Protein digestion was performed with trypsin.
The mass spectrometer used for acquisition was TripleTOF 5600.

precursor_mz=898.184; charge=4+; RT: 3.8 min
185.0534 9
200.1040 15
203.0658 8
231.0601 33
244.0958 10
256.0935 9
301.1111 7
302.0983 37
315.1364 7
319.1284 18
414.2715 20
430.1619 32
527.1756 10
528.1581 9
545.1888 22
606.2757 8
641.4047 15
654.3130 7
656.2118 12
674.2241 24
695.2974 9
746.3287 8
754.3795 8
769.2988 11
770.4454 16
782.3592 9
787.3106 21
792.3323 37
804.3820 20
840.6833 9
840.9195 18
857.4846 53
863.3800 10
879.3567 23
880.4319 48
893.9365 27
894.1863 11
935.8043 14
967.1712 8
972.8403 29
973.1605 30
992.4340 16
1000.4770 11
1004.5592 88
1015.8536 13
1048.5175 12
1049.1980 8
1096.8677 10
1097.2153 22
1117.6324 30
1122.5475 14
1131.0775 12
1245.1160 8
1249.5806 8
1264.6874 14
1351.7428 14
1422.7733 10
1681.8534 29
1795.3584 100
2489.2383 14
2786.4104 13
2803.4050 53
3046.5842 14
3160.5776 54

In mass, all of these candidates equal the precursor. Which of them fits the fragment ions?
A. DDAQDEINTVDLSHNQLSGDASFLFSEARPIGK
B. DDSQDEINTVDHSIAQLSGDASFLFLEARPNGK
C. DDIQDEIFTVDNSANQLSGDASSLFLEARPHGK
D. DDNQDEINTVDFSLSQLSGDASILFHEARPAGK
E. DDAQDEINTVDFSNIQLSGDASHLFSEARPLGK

A - DDAQDEINTVDLSHNQLSGDASFLFSEARPIGK.

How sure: almost certain
Peak annotations:
200.1040 → int AQ
203.0658 → a2
231.0601 → b2
302.0983 → b3
414.2715 → y4
430.1619 → b4
527.1756 → b5-H2O
528.1581 → b5-NH3
545.1888 → b5
641.4047 → y6
656.2118 → b6-H2O
674.2241 → b6
754.3795 → y21+++
769.2988 → b7-H2O
770.4454 → y7
787.3106 → b7
857.4846 → y8
893.9365 → prec-NH3++++
894.1863 → prec-NH3++++ isotope
972.8403 → y27+++
1004.5592 → y9
1015.8536 → y28+++
1096.8677 → y30+++
1117.6324 → y10
1122.5475 → y21-NH3++
1131.0775 → y21++
1245.1160 → y23++
1264.6874 → y11
1351.7428 → y12
1422.7733 → y13
1681.8534 → y16
1795.3584 → prec++
2489.2383 → y23
2786.4104 → y26-NH3
2803.4050 → y26
3160.5776 → y29